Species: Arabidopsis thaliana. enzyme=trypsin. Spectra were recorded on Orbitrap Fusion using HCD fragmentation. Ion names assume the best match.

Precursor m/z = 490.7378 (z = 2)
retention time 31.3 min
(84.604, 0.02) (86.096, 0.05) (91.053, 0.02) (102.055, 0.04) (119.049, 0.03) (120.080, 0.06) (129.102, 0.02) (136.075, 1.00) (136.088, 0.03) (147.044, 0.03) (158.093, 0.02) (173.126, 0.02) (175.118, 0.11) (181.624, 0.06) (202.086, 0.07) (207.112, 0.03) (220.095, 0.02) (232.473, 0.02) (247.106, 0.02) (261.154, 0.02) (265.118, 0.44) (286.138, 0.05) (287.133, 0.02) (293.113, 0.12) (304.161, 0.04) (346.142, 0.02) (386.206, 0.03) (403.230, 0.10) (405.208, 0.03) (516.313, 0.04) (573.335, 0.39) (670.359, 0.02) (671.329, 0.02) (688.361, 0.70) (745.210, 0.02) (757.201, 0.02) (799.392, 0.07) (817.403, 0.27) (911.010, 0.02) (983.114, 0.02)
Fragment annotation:
175.118	y1
304.161	y2
403.230	y3
516.313	y4
573.335	y5
688.361	y6
817.403	y7
293.113	b2
158.093	y1-NH3
287.133	y2-NH3
386.206	y3-NH3
671.329	y6-NH3
799.392	y7-H2O
265.118	a2
286.138	internal DGL
86.096	imm L/I
102.055	imm E
136.075	imm Y
Plausible peptides:
1. YEDGLVER	very high
Mods: none; Elemental formula: C42H65N11O16; Calculated monoisotopic mass: 979.4611 Da; Precursor error: -0.0 ppm; Bonds covered: 7 of 7; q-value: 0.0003; Order taken from the database: none